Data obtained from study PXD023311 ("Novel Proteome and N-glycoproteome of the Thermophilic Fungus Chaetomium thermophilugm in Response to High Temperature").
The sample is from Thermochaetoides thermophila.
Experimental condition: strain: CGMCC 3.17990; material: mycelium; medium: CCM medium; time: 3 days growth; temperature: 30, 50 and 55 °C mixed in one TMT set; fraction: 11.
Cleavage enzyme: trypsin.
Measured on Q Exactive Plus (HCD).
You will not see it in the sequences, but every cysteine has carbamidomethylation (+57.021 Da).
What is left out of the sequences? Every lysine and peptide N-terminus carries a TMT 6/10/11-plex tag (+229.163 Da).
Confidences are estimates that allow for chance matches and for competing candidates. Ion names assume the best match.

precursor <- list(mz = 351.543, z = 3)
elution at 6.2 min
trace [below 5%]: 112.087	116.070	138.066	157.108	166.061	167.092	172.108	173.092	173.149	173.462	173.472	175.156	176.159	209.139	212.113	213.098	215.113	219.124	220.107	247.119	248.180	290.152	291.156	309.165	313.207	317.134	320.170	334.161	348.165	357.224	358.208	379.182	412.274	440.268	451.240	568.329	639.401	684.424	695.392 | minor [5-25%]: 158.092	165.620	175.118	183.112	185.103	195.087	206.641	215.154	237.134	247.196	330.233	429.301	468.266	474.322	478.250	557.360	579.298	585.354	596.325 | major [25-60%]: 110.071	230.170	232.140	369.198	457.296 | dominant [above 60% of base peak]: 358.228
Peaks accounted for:
- y(1), 175.12
- y(2), 232.14
- y(3), 369.20
- y(3) 2+, 185.10
- y(4), 468.27
- y(5), 596.33
- y(6), 695.39
- b(1), 358.23
- b(2), 457.30
- b(3), 585.35
- b(4), 684.42
- y(1)-H2O, 157.11
- y(1)-NH3, 158.09
- y(2)-NH3, 215.11
- y(4)-NH3, 451.24
- y(5)-NH3, 579.30
- y(5)-NH3 2+, 290.15
- b(2)-NH3, 440.27
- b(3)-NH3, 568.33
- a(1), 330.23
- a(2), 429.30
- a(3), 557.36
- HG-CO internal, 167.09
- HG internal, 195.09
- VH-CO internal, 209.14
- VH internal, 237.13
- H immonium, 110.07
- R-NH3 immonium, 112.09
- intact tag, 230.17
Match: QVQVHGR
Confidence: high
Modifications: only the fixed ones
Share of listed intensity explained: 78%
Cleavages seen: 6 of 6
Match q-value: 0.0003